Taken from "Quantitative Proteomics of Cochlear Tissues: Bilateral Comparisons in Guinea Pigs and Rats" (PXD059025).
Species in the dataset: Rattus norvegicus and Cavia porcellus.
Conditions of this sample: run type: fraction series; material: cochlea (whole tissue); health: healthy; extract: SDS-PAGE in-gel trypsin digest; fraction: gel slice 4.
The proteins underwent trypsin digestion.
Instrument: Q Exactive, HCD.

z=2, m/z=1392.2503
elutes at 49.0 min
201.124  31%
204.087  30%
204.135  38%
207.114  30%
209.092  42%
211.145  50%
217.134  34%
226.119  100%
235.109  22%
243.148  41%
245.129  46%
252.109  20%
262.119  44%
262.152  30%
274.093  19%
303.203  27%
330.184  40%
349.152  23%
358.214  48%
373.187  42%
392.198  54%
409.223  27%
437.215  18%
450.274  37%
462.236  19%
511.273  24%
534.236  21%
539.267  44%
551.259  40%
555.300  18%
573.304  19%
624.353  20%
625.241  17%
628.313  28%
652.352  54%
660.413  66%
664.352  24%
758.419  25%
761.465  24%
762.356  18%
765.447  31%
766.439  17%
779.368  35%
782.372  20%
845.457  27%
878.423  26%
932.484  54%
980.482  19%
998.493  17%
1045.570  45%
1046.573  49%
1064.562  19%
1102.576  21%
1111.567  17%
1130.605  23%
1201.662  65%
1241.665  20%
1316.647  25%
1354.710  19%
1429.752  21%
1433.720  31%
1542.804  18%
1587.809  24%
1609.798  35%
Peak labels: b2 (201.124), y2 (204.135), y3 (303.203), b3-H2O (330.184), internal SFN (349.152), internal PLF (358.214), internal PFF (392.198), y4 (450.274), b4 (462.236), internal PFFF (539.267), internal FFFL (555.300), b5-NH3 (573.304), internal PFFFL (652.352), y6 (660.413), y7 (761.465), y10-H2O (1046.573), y10 (1064.562), b19-NH3^2 (1102.576), b9-NH3 (1111.567), b10 (1241.665), y12 (1316.647), y13 (1429.752), y14 (1542.804)
Assignment: LSFNKPFFFLIIDHSTDTPLFVGK
Estimated probability: 0.90
Elemental formula: C136H199N29O34; Theoretical neutral mass: 2782.4734 Da; Bond coverage: 11 of 23; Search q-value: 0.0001; Protein: Serine proteinase inhibitor A3K (SERPINA3K, P22323); Order taken from the database: L1-S2, F3-N4, K5-L10, D13-H14, S15-D17, P19-L20, G23-K24